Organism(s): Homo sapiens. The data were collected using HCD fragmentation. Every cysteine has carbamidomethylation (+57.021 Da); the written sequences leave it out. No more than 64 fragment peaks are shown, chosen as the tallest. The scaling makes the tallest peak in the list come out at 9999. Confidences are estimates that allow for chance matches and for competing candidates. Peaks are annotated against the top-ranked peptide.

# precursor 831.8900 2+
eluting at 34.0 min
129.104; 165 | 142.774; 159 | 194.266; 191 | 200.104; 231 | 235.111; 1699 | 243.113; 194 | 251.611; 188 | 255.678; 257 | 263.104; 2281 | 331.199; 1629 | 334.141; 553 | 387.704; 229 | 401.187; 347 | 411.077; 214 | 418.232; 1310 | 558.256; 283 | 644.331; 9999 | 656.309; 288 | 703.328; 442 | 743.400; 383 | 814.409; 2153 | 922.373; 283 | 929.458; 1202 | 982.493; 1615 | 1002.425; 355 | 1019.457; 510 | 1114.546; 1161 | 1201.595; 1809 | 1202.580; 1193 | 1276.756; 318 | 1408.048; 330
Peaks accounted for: y6 = 644.331, b2 = 263.104, a2 = 235.111, y3 = 331.199, y4 = 418.232, y9 = 929.458, y11 = 1114.546, b3 = 334.141, b10 = 1019.457, y7 = 743.400, b10-NH3 = 1002.425, y13-H2O++ = 656.309, internal AQ = 200.104, y1-H2O = 129.104
Best candidate: DFAQSGQDAVPESPSK (confidence 99%)
Modified residues: none; Chemical formula: C70H107N19O28; Mass error: +7.3 ppm; Protein's organism: Homo sapiens; Measured neutral mass: 1661.765 Da; Order not fixed by the main ion series: D1-F2, Q4-S5, G6-Q7, D8-A9, P11-E12, P14-K16